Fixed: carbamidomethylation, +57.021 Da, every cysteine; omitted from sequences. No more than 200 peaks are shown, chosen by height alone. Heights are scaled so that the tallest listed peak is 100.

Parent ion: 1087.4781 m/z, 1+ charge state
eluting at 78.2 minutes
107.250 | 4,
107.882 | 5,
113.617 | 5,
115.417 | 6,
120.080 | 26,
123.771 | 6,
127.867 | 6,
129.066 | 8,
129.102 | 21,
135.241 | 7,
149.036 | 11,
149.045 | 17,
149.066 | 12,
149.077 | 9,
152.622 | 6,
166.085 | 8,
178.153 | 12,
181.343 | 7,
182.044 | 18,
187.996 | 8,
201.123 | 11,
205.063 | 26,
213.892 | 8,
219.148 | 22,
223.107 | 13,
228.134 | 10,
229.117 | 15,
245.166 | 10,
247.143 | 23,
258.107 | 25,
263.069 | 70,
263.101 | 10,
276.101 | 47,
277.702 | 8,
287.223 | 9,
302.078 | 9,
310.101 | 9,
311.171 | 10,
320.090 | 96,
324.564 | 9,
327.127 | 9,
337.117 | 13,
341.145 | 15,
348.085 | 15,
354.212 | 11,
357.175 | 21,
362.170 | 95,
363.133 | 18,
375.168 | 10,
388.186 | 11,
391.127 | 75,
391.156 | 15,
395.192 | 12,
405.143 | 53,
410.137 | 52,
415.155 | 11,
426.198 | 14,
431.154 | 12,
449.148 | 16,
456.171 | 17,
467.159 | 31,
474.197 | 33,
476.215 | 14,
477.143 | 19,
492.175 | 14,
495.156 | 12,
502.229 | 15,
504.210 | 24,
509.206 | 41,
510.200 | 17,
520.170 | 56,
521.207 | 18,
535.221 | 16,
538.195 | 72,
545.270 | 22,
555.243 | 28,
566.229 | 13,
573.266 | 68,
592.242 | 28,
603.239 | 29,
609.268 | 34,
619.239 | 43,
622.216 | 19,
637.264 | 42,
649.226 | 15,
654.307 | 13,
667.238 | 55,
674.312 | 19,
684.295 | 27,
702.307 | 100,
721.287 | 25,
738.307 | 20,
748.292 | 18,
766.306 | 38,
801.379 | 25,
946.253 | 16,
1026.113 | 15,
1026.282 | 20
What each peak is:
  702.307 b7-CH4SO
  362.170 b3
  573.266 b6-CH4SO
  637.264 b6
  509.206 b4
  766.306 b7
  609.268 a6
  120.080 immonium F
  801.379 b8-CH4SO
  247.143 b2
  219.148 a2
  738.307 a7
  748.292 b7-H2O
  502.229 b5-CH4SO
  223.107 y2
  566.229 b5
  166.085 y1
Proposed peptide: VFDM[Oxidation]GAEVGF (confidence 99%)
Modifications: oxidation on M4
Elemental formula: C49H70N10O16S
Theoretical neutral mass: 1086.4692 Da
Bonds covered: 8 of 9
Residues the ladder does not order: V1-F2

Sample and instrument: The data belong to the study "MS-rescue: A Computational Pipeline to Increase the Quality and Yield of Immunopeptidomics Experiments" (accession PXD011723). Organism(s): Homo sapiens. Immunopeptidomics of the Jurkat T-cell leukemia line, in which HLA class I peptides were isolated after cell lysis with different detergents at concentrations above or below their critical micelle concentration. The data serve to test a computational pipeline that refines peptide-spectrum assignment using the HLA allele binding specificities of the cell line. Sample details: strain: Jurkat; material: cells; health: T-cell acute lymphoblastic leukemia; treatment: lysis with sodium deoxycholate; dose: 0.25% (w/v); extract: HLA class I immunoprecipitation (W6/32); fraction: pooled odd fractions. Peptides analyzed as is, no protease digest. Spectra from Orbitrap Fusion Lumos.